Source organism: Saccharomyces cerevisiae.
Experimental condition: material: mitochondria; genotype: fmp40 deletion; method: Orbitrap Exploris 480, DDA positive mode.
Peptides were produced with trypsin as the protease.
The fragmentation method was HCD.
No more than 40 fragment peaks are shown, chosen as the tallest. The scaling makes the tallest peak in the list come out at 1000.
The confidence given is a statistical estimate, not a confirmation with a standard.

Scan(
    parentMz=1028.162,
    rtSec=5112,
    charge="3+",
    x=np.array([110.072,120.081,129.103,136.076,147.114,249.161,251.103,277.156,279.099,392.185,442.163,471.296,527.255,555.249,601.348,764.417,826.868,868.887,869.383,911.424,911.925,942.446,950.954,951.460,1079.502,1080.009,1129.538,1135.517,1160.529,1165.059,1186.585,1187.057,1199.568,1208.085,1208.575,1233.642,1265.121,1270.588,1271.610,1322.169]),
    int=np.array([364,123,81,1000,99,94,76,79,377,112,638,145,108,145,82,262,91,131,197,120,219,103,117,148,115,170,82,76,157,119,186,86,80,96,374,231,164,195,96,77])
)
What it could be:
1. YDYLISAVGAEPNTFGIPGVTDYGHFLK plus a potassium ion in place of a proton (+37.956 Da), site not determined (low, 40%)
2. other (low, 60%)
Precursor neutral mass: 3081.464 Da
Fragment ions: 110.072 immonium H, 120.081 immonium F, 129.103 y1-H2O, 136.076 immonium Y, 147.114 y1, 249.161 internal YL-CO, 251.103 a2, 277.156 internal YL, 279.099 b2, 392.185 internal DYL, 442.163 b3, 527.255 a4, 555.249 b4, 601.348 y5, 764.417 y6, 1079.502 y20++, 1080.009 y20++ M+1, 1199.568 y23-NH3++, 1208.085 y23++, 1233.642 y11